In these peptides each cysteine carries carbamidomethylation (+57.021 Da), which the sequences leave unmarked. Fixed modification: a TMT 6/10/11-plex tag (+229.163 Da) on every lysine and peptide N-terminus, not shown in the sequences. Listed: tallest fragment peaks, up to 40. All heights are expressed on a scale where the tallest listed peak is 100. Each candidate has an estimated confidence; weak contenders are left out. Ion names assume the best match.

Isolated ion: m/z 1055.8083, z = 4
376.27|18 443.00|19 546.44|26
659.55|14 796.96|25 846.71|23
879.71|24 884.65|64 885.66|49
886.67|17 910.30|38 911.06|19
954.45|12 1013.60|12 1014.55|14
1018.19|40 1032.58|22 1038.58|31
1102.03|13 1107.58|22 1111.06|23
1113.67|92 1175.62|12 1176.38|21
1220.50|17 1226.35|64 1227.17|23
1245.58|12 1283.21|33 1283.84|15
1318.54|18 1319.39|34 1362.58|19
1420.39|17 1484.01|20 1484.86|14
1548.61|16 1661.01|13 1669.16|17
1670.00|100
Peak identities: 376.27 = y1 +K | 546.44 = y3 +GL | 659.55 = y4 +L | 884.65 = y6 +PQ | 443.00 = y6(2+) | 1013.60 = y7 +E | 796.96 = b10(2+) | 910.30 = b12(2+) +VQ | 1111.06 = b16(2+) | 1175.62 = b17(2+) +E | 1318.54 = b20(2+) +TNA | 1669.16 = b26(2+) | 1102.03 = b16-H2O(2+) or b16-NH3(2+)
Proposed peptide: KPPVPLDWAEVQSQGEETNASDQQNEPQLGLK, probability 90%
Elemental formula: C176[13C]12H298N45[15N]3O61; Monoisotopic mass: 4219.2006 Da; Bond coverage: 10 of 31; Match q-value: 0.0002; Protein match: SUMO-activating enzyme subunit 2 (UBA2, Q9UBT2); Position in protein: 277-308; Organism: Homo sapiens; Measured neutral mass: 4219.204 Da; Order not shown by the fragments: K1-E10, V11-Q12, S13-E16, T18-A20, S21-N25, P27-Q28, G30-L31

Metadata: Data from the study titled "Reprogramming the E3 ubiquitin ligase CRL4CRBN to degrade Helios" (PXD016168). The sample was sourced from Homo sapiens. Conditions of this sample: run type: fraction series; strain: Jurkat; material: cells; health: T-cell acute lymphoblastic leukemia cell line; time: 4 hours; tmt channels: vehicle (DMSO) x3, ALV1 1 µM, ALV2 1 µM; fraction: 24. The digest was prepared with trypsin. Acquisition: CID on Orbitrap Fusion Lumos. Fragments were measured at unit resolution, so match them within 0.5 m/z.